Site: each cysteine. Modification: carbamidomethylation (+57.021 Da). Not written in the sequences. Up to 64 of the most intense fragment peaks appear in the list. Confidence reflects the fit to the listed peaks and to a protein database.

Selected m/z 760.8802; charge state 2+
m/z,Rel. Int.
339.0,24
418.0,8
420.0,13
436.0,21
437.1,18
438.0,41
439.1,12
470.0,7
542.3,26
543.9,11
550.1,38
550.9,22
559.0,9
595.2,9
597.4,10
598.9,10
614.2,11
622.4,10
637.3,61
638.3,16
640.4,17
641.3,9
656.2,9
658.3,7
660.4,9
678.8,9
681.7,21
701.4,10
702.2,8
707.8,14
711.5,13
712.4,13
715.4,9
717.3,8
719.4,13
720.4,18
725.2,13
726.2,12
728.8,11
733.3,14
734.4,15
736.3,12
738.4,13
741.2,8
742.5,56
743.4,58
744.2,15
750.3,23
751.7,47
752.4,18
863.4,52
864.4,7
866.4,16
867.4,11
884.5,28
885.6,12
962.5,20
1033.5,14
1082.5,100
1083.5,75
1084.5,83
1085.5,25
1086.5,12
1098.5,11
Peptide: GTSGGQAVLISGSSN(+0.98)GK
ID confidence: high, 90%
Modifications: deamidation on N15
Elemental formula: C61H105N19O26
Calculated monoisotopic mass: 1519.7478 Da
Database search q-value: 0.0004
Order not shown by the fragments: G1-Q6, G12-K17
Peak assignments:
| m/z | ion |
|---|---|
| 550.1 | y6 |
| 637.3 | y7 +S |
| 750.3 | y8 +I |
| 863.4 | y9 +L |
| 962.5 | y10 +V |
| 1033.5 | y11 +A |
| 658.3 | b8 |
| 884.5 | b10 +LI |
| 733.3 | y8-17 |
| 866.4 | b10-18 |
| 1098.5 | b13-17 |
| 751.7 | precursor-18^2+ |
| 638.3 | y7 M+1 |
| 864.4 | y9 M+1 |
| 885.6 | b10 M+1 |

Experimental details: Enzymatic digestion was performed using trypsin. Fragmentation used: CID. The fragment scans are low resolution (about ±0.5 m/z).